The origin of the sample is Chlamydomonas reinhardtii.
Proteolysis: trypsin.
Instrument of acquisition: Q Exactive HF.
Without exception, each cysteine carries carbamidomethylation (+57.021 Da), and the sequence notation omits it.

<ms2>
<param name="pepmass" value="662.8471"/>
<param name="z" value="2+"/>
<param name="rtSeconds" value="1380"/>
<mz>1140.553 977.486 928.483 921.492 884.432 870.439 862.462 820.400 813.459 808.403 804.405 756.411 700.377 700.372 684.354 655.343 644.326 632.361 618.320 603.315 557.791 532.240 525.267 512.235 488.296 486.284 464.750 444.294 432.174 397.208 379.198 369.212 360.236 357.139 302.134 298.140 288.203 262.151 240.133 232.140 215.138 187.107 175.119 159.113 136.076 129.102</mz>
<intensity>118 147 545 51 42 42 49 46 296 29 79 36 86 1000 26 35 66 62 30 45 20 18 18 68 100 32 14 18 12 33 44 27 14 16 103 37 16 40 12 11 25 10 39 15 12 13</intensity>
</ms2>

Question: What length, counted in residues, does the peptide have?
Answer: 12 residues.

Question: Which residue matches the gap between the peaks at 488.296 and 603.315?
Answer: The separation is 115.019, consistent with aspartate (D) at residue mass 115.027.

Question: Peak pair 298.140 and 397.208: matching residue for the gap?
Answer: The gap is 99.068, which matches valine (V), residue mass 99.068.

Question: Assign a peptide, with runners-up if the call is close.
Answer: [Gln->pyro-Glu]-QVSVDLPDQKGR (high)

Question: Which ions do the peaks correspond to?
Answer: 700.372 [y6]; 928.483 [y8]; 813.459 [y7]; 302.134 [int SVD]; 488.296 [y4]; 512.235 [b5]; 603.315 [y5]; 379.198 [b4-H2O]; 175.119 [y1]; 298.140 [b3]; 397.208 [b4]; 369.212 [a4]; 557.791 [y10++]; 159.113 [int VS-CO]; 360.236 [y3]; 464.750 [y8++]; 232.140 [y2]; 187.107 [int VS]

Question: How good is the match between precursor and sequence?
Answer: The theoretical m/z is 662.8464, which gives an error of +1.0 ppm.

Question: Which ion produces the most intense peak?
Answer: For m/z 700.372, the assignment is y6: the last 6 residues (PDQKGR), charge 1+.

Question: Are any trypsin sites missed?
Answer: Missed cleavage count: 1; located after K10.

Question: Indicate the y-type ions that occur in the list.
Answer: y1, y2, y3, y4, y5, y6, y7, y8 and y10.